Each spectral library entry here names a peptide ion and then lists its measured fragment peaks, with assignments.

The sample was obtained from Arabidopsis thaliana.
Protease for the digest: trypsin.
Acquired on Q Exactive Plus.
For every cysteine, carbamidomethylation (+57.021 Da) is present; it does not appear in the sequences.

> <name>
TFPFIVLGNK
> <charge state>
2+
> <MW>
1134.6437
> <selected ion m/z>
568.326
101.0705 [17.4]
102.0549 [17.0]
104.0524 [8.3]
110.0702 [15.5]
120.0798 [99.0] <immonium F>
128.0936 [25.2]
129.1021 [46.9] <y1-18>
130.0492 [10.9]
130.0858 [10.4] <y1-17>
136.0751 [34.3]
143.1172 [8.7]
147.1113 [11.6] <y1>
148.0587 [24.6]
156.0888 [13.2]
158.0928 [4.9]
159.0759 [7.9]
169.1324 [10.4]
171.1108 [5.0]
172.1131 [10.5]
173.1267 [30.3]
175.1189 [29.2]
177.1003 [10.2]
183.1110 [10.7]
183.1487 [9.6]
185.1636 [12.1]
187.1439 [13.1]
197.1261 [11.5]
199.1793 [10.1]
201.1219 [20.0]
215.1359 [11.4]
217.1343 [63.3]
221.1281 [100.0] <a2>
227.1756 [8.4]
228.0975 [7.8]
228.1336 [7.4]
229.1173 [7.3]
233.1635 [14.9]
245.1287 [52.4]
249.1231 [12.5] <b2>
256.0916 [4.7]
261.1570 [9.8] <y2>
262.1432 [14.0]
274.1016 [8.0]
283.1439 [10.0]
318.1754 [13.8] <y3>
321.1954 [4.9]
358.2104 [20.3] <internal-PFI>
431.2565 [13.2] <y4>
444.2713 [15.6] <y8^2>
448.2128 [11.6]
457.2770 [13.8] <internal-PFIV>
482.2716 [8.4]
517.3060 [18.5]
530.3263 [17.5] <y5>
561.2982 [10.0]
632.3239 [5.0]
643.4056 [33.5] <y6>
689.3502 [12.1]
692.4164 [9.4]
779.3866 [15.3]
790.4659 [20.8] <y7>
791.4799 [9.1]
887.5232 [34.6] <y8>
892.4844 [21.7]
Conf.: good

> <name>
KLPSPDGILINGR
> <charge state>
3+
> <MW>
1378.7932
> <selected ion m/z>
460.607
102.0554 [14.1]
110.0711 [9.7]
115.0503 [13.9]
120.0803 [46.6]
129.1026 [65.0]
130.0651 [19.4]
130.0864 [8.3]
132.0808 [19.9]
136.0756 [30.0]
143.1179 [10.8]
147.1122 [13.1]
157.0971 [6.3]
158.0917 [13.9] <y1-17>
159.0919 [9.8]
173.1275 [9.4]
175.1194 [46.7] <y1>
183.1120 [5.9]
185.0901 [6.8]
187.0865 [25.0]
199.1801 [28.2]
201.1216 [8.8]
213.0868 [7.9]
215.1130 [5.8] <y2-17>
227.1728 [6.7]
232.1392 [9.5] <y2>
240.1317 [8.9]
242.1853 [9.4] <b2>
246.1235 [51.7]
270.1082 [8.3] <internal-PDG>
274.1203 [28.5]
322.1865 [19.5]
329.1566 [11.8] <y3-17>
337.1844 [9.1]
345.2251 [14.5]
346.1828 [77.8] <y3>
393.2237 [22.8]
397.1721 [9.0] <internal-PSPD>
426.2739 [7.6] <b4>
446.2689 [15.0]
454.1873 [13.2]
464.2602 [24.4]
474.2775 [6.5]
537.2642 [6.1]
539.2780 [6.4]
559.3510 [11.1]
561.2760 [12.9]
567.2789 [14.9] <internal-PSPDGI>
572.3483 [100.0] <y5>
577.3007 [11.7]
578.3036 [41.6]
646.3883 [84.9]
660.3430 [7.7]
677.3607 [8.6] <b7-18>
678.3476 [9.1] <b7-17>
684.4263 [14.2]
688.3248 [5.9]
695.3685 [39.6] <b7>
696.3807 [10.9]
706.3292 [22.6]
742.4583 [7.2] <y7>
780.4484 [6.1]
790.4583 [9.2] <b8-18>
808.4596 [27.0] <b8>
921.5335 [7.8] <b9>
Conf.: firm

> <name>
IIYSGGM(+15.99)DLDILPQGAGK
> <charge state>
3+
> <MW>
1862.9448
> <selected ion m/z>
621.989
101.0709 [8.4] <immonium Q>
102.0556 [12.6]
110.0709 [15.0]
117.1028 [14.0]
120.0804 [93.3]
129.1028 [45.2] <y1-18>
130.0653 [11.1]
130.0863 [20.9] <y1-17>
136.0758 [58.3] <immonium Y>
143.1183 [10.1]
147.1124 [21.7] <y1>
159.0919 [8.5]
173.1274 [8.5]
175.0863 [11.2]
175.1197 [23.1]
183.1122 [9.7]
185.1647 [16.2]
187.1441 [9.4]
197.1278 [9.4]
199.1803 [62.5] <a2>
200.1384 [8.4]
201.1226 [25.0]
204.1347 [14.6] <y2>
211.1085 [14.3]
213.1603 [11.0]
215.1372 [20.6]
226.1183 [8.9]
227.1737 [33.0] <b2>
228.1346 [39.4]
229.1169 [16.1]
234.1236 [42.5]
245.0935 [8.2]
262.1178 [24.4]
279.1564 [11.4] <y6^2>
283.1414 [21.3] <internal-PQG>
301.1876 [13.9]
332.1903 [22.4] <y4>
342.2014 [11.4] <internal-LDI>
354.1744 [9.1] <internal-PQGA>
361.2224 [9.6]
372.2256 [17.3] <b3-18>
391.1598 [15.6]
447.1179 [11.0]
454.2792 [66.7]
464.1447 [8.9]
487.2986 [10.7]
557.2993 [100.0] <y6>
558.3118 [22.9]
627.2014 [9.6]
650.3741 [11.0]
670.3903 [24.5] <y7>
738.3432 [21.3] <b7>
757.4243 [9.6]
765.3864 [8.6]
783.4808 [9.2] <y8>
851.4209 [28.0]
853.3703 [12.1] <b8>
855.3058 [9.0]
898.4871 [15.2] <y9>
921.4792 [13.5]
980.4617 [24.8]
981.4827 [12.6]
1081.4884 [22.6] <b10>
1082.5057 [11.1]
Conf.: firm

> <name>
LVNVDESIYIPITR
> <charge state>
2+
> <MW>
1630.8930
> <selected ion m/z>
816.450
110.0712 [4.2]
120.0803 [26.1]
126.0549 [4.2]
129.1011 [22.3]
130.0851 [4.3]
136.0754 [21.8] <immonium Y>
145.0955 [4.7]
147.1122 [7.8]
169.0958 [4.7]
175.1171 [21.1] <y1>
183.1472 [5.5]
185.1644 [48.1] <a2>
186.1218 [38.5] <internal-VN-28>
201.1225 [8.7] <internal-SI>
213.1573 [39.4] <b2>
214.1169 [31.1] <internal-VN>
226.1150 [4.9]
229.1150 [11.4]
242.1468 [6.2]
245.0748 [4.2] <internal-DE>
276.1316 [4.2]
276.1620 [5.6] <y2>
284.1701 [7.4]
308.1331 [10.7]
313.1865 [5.5] <internal-VNV>
327.1993 [62.2] <b3>
329.1452 [14.0]
336.1241 [17.2]
358.1591 [4.6]
398.2732 [9.9] <a4>
426.2702 [7.6] <b4>
455.2003 [10.8]
458.1796 [5.6]
469.2728 [7.8] <y4-17>
483.1986 [8.0]
486.2990 [100.0] <y4>
528.3112 [4.0]
541.2968 [5.2] <b5>
599.3776 [21.6] <y5>
640.2860 [4.6]
710.3536 [4.8]
711.3713 [5.3]
752.3636 [4.9]
757.3630 [4.4] <b7>
762.4456 [58.2] <y6>
772.3627 [4.1]
788.3928 [12.1]
789.3816 [4.5]
818.4123 [25.0]
875.5391 [21.0] <y7>
876.5200 [9.3]
930.4360 [15.6]
962.5530 [36.0] <y8>
963.5760 [16.7]
1001.4831 [19.1]
1002.4696 [9.7]
1003.4934 [4.5]
1091.5900 [23.2] <y9>
1092.6162 [12.0]
1148.5588 [6.0]
1206.6145 [55.1] <y10>
1207.6465 [35.5]
1305.7191 [12.8] <y11>
1419.7393 [16.8] <y12>
Conf.: firm